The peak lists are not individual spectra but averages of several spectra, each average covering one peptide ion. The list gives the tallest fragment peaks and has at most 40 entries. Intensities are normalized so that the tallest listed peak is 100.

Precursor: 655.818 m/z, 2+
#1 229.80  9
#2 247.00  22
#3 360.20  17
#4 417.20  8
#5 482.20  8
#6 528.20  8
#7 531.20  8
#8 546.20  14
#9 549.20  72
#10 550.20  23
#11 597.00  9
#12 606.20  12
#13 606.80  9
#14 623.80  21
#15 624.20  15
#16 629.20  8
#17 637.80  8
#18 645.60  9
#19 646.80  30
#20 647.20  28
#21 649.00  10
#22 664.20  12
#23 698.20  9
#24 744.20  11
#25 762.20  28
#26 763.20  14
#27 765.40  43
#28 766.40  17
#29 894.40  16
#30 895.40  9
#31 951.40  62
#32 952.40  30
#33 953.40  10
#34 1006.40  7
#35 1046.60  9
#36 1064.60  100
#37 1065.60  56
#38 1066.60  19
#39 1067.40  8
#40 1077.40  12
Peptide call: VM[Oxidation]LGETDPFASK [high, 99%]
PTMs: oxidation on M2
Intensity explained: 78%
Bond coverage: 9 of 11
Order not shown by the fragments: P8-F9, S11-K12
Ions assigned: 247.00: b(2), 360.20: b(3), 417.20: b(4), 528.20: b(5)-H2O, 531.20: y(5)-H2O, 546.20: b(5), 549.20: y(5), 550.20: y(5) iso1, 606.20: y(11)++, 629.20: b(6)-H2O, 646.80: prec-H2O++, 664.20: y(6), 744.20: b(7)-H2O, 762.20: b(7), 763.20: b(7) iso1, 765.40: y(7), 766.40: y(7) iso1, 894.40: y(8), 895.40: y(8) iso1, 951.40: y(9), 952.40: y(9) iso1, 1006.40: b(9), 1064.60: y(10), 1065.60: y(10) iso1, 1077.40: b(10)

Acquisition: The sample was taken from Danio rerio. Fragmentation was done with CID. Fragments were measured at unit resolution, so match them within 0.5 m/z.